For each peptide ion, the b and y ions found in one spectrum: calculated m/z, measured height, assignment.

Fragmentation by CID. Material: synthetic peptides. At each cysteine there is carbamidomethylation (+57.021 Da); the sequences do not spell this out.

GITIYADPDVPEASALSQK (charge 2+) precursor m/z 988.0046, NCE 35
Masse 362.203, Int. 37 (y_3)
Masse 385.245, Int. 30 (b_4)
Masse 475.287, Int. 34 (y_4)
Masse 515.282, Int. 36 (y_10²⁺)
Masse 546.325, Int. 64 (y_5)
Masse 548.308, Int. 46 (b_5)
Masse 619.345, Int. 68 (b_6)
Masse 621.322, Int. 39 (y_12²⁺)
Masse 633.357, Int. 96 (y_6)
Masse 704.394, Int. 64 (y_7)
Masse 714.354, Int. 31 (y_14²⁺)
Masse 734.372, Int. 179 (b_7)
Masse 795.886, Int. 98 (y_15²⁺)
Masse 831.425, Int. 60 (b_8)
Masse 833.436, Int. 87 (y_8)
Masse 852.428, Int. 67 (y_16²⁺)
Masse 902.952, Int. 62 (y_17²⁺)
Masse 930.489, Int. 859 (y_9)
Masse 946.452, Int. 61 (b_9)
Masse 959.494, Int. 41 (y_18²⁺)
Masse 1029.557, Int. 96 (y_10)
Masse 1045.520, Int. 473 (b_10)
Masse 1142.573, Int. 8 (b_11)
Masse 1144.584, Int. 44 (y_11)
Masse 1241.637, Int. 1000 (y_12)
Masse 1271.615, Int. 41 (b_12)
Masse 1342.652, Int. 41 (b_13)
Masse 1356.664, Int. 406 (y_13)
Masse 1427.701, Int. 221 (y_14)
Masse 1429.685, Int. 53 (b_14)
Masse 1500.722, Int. 39 (b_15)
Masse 1590.765, Int. 117 (y_15)
Masse 1613.806, Int. 52 (b_16)
Masse 1700.838, Int. 9 (b_17)
Masse 1703.849, Int. 11 (y_16)
Masse 1804.896, Int. 2 (y_17)
Masse 1828.896, Int. 16 (b_18)

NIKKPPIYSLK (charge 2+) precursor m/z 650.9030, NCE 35
Masse 228.134, Int. 50 (b_2)
Masse 260.197, Int. 12 (y_2)
Masse 291.192, Int. 1 (b_5²⁺)
Masse 312.192, Int. 2 (y_5²⁺)
Masse 347.229, Int. 19 (y_3)
Masse 356.229, Int. 29 (b_3)
Masse 396.261, Int. 4 (b_7²⁺)
Masse 409.245, Int. 12 (y_7²⁺)
Masse 473.292, Int. 22 (y_8²⁺)
Masse 477.792, Int. 7 (b_8²⁺)
Masse 484.324, Int. 103 (b_4)
Masse 510.292, Int. 28 (y_4)
Masse 521.308, Int. 13 (b_9²⁺)
Masse 537.340, Int. 229 (y_9²⁺)
Masse 577.850, Int. 55 (b_10²⁺)
Masse 581.377, Int. 7 (b_5)
Masse 593.882, Int. 52 (y_10²⁺)
Masse 623.376, Int. 22 (y_5)
Masse 678.430, Int. 1 (b_6)
Masse 720.429, Int. 29 (y_6)
Masse 791.514, Int. 22 (b_7)
Masse 817.482, Int. 1000 (y_7)
Masse 945.577, Int. 362 (y_8)
Masse 954.577, Int. 17 (b_8)
Masse 1041.609, Int. 12 (b_9)
Masse 1073.672, Int. 123 (y_9)
Masse 1154.693, Int. 36 (b_10)

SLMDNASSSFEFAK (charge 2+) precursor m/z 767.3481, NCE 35
Masse 218.150, Int. 20 (y_2)
Masse 332.164, Int. 42 (b_3)
Masse 365.218, Int. 140 (y_3)
Masse 408.200, Int. 2 (y_7²⁺)
Masse 447.191, Int. 84 (b_4)
Masse 451.716, Int. 5 (y_8²⁺)
Masse 494.261, Int. 153 (y_4)
Masse 544.256, Int. 105 (y_10²⁺)
Masse 561.234, Int. 76 (b_5)
Masse 632.271, Int. 234 (b_6)
Masse 641.329, Int. 155 (y_5)
Masse 667.290, Int. 843 (y_12²⁺)
Masse 719.303, Int. 76 (b_7)
Masse 723.832, Int. 35 (y_13²⁺)
Masse 728.361, Int. 256 (y_6)
Masse 806.335, Int. 33 (b_8)
Masse 815.393, Int. 427 (y_7)
Masse 893.367, Int. 30 (b_9)
Masse 902.425, Int. 1000 (y_8)
Masse 973.463, Int. 297 (y_9)
Masse 1040.435, Int. 41 (b_10)
Masse 1087.505, Int. 252 (y_10)
Masse 1169.478, Int. 78 (b_11)
Masse 1202.532, Int. 343 (y_11)
Masse 1316.546, Int. 100 (b_12)
Masse 1333.573, Int. 162 (y_12)
Masse 1387.583, Int. 92 (b_13)

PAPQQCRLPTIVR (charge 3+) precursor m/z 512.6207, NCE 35
Masse 169.097, Int. 37 (b_2)
Masse 175.119, Int. 5 (y_1)
Masse 266.150, Int. 2 (b_3)
Masse 274.187, Int. 1 (y_2)
Masse 293.190, Int. 5 (y_5²⁺)
Masse 387.271, Int. 2 (y_3)
Masse 394.208, Int. 3 (b_4)
Masse 419.703, Int. 3 (b_7²⁺)
Masse 427.782, Int. 9 (y_7²⁺)
Masse 476.245, Int. 27 (b_8²⁺)
Masse 488.319, Int. 6 (y_4)
Masse 507.797, Int. 3 (y_8²⁺)
Masse 522.267, Int. 1 (b_5)
Masse 524.771, Int. 2 (b_9²⁺)
Masse 571.827, Int. 34 (y_9²⁺)
Masse 575.295, Int. 3 (b_10²⁺)
Masse 585.372, Int. 28 (y_5)
Masse 631.837, Int. 6 (b_11²⁺)
Masse 635.856, Int. 17 (y_10²⁺)
Masse 681.372, Int. 6 (b_12²⁺)
Masse 682.298, Int. 5 (b_6)
Masse 684.382, Int. 1000 (y_11²⁺)
Masse 698.456, Int. 4 (y_6)
Masse 719.901, Int. 72 (y_12²⁺)
Masse 838.399, Int. 1 (b_7)
Masse 854.557, Int. 1 (y_7)
Masse 951.483, Int. 1 (b_8)
Masse 1014.588, Int. 1 (y_8)

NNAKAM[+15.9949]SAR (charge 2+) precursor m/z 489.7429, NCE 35
Masse 175.119, Int. 398 (y_1)
Masse 229.093, Int. 365 (b_2)
Masse 246.156, Int. 60 (y_2)
Masse 250.135, Int. 17 (b_5²⁺)
Masse 276.134, Int. 56 (y_5²⁺)
Masse 300.130, Int. 356 (b_3)
Masse 333.188, Int. 165 (y_3)
Masse 340.181, Int. 111 (y_6²⁺)
Masse 367.169, Int. 230 (b_7²⁺)
Masse 375.700, Int. 358 (y_7²⁺)
Masse 402.687, Int. 112 (b_8²⁺)
Masse 428.225, Int. 125 (b_4)
Masse 432.721, Int. 438 (y_8²⁺)
Masse 480.223, Int. 757 (y_4)
Masse 499.262, Int. 106 (b_5)
Masse 551.261, Int. 827 (y_5)
Masse 646.298, Int. 78 (b_6)
Masse 679.356, Int. 467 (y_6)
Masse 733.330, Int. 1000 (b_7)
Masse 750.393, Int. 334 (y_7)
Masse 804.367, Int. 59 (b_8)
Masse 864.436, Int. 64 (y_8)